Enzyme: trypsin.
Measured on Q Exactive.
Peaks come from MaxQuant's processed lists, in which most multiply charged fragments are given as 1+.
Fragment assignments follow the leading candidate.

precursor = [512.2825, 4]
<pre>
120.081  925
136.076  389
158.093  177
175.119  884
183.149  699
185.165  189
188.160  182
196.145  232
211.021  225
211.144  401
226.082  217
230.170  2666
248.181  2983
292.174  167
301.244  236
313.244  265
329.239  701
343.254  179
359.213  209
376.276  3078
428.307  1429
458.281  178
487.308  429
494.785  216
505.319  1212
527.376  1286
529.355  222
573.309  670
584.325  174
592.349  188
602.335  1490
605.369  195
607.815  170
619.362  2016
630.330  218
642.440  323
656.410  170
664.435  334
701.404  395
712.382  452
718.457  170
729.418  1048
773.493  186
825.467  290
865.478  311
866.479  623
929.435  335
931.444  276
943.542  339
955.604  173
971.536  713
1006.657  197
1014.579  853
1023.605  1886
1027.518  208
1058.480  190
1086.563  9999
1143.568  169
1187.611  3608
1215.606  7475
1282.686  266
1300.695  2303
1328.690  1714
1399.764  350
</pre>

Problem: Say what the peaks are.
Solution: 1086.56 -> b7, 1215.61 -> b8, 1187.61 -> a8, 376.28 -> y1, 230.17 -> whole tag, 1300.70 -> y9-NH3, 619.36 -> y3, 1328.69 -> b9, 602.34 -> y3-NH3, 505.32 -> y2, 971.54 -> b6, 573.31 -> b3, 712.38 -> b4-NH3, 487.31 -> y2-H2O, 701.40 -> y4-NH3, 943.54 -> a6, 825.47 -> b5-NH3, 359.21 -> b1, 458.28 -> b2

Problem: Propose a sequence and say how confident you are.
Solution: {"[+229.1629]-EVDRLEDELVNEK[+229.1629]": "confident, 99%"}

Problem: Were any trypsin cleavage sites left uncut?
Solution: Count: 1. Location: after R4.

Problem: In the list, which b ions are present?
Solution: b1, b2, b3, b6, b7, b8 and b9.

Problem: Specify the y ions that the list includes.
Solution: y1, y2 and y3.

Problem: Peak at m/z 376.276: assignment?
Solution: m/z: 376.276 | Ion: y1 | Description: the last residue (K), charge 1+